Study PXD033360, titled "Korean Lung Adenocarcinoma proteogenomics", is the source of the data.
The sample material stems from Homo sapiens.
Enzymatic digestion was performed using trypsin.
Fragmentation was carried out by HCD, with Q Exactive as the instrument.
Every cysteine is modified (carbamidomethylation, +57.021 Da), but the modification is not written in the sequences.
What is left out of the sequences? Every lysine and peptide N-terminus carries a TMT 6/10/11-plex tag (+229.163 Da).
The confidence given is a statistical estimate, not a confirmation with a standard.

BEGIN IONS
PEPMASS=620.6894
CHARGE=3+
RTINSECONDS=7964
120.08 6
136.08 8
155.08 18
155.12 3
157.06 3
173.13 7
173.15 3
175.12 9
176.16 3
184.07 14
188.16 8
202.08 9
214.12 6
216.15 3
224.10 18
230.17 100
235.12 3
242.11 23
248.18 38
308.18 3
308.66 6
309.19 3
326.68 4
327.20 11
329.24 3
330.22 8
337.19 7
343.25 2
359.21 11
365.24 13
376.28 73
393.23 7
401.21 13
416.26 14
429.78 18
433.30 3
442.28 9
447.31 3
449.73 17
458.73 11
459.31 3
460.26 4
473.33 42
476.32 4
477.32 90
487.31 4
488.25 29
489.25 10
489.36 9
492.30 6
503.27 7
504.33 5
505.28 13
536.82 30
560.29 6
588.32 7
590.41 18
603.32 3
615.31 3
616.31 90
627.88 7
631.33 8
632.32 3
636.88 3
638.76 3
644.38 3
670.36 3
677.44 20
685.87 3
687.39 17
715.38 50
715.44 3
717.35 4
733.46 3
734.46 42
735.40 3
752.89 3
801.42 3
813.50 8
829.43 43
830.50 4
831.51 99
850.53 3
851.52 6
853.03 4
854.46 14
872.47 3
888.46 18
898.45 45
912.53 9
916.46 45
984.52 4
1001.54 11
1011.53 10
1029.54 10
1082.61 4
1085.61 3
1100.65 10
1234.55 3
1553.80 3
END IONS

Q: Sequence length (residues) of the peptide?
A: Residue count: 13.

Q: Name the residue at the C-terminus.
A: Lysine (K)

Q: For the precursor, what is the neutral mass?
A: By the relation M = (m/z − 1.00728) × 3, M is 1859.046 Da.

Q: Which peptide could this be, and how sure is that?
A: EEQVNSLPGSITK (99%)

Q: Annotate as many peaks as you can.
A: [(155.08, "PG internal"), (184.07, "NS-18 internal"), (202.08, "NS internal"), (214.12, "VN internal"), (224.10, "PGS-18 internal"), (230.17, "cleaved tag"), (242.11, "PGS internal"), (330.22, "y4-18^2+"), (359.21, "b1"), (376.28, "y1"), (416.26, "y6^2+"), (459.31, "y2-18"), (460.26, "a2"), (477.32, "y2"), (488.25, "b2"), (588.32, "a3"), (590.41, "y3"), (616.31, "b3"), (677.44, "y4"), (687.39, "a4"), (715.38, "b4"), (734.46, "y5"), (813.50, "y6-18"), (829.43, "b5"), (831.51, "y6"), (888.46, "a6"), (898.45, "b6-18"), (916.46, "b6"), (1001.54, "a7"), (1011.53, "b7-18"), (1029.54, "b7")]

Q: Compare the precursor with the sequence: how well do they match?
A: The calculated m/z equals 620.6875; accordingly, the error equals +3.1 ppm.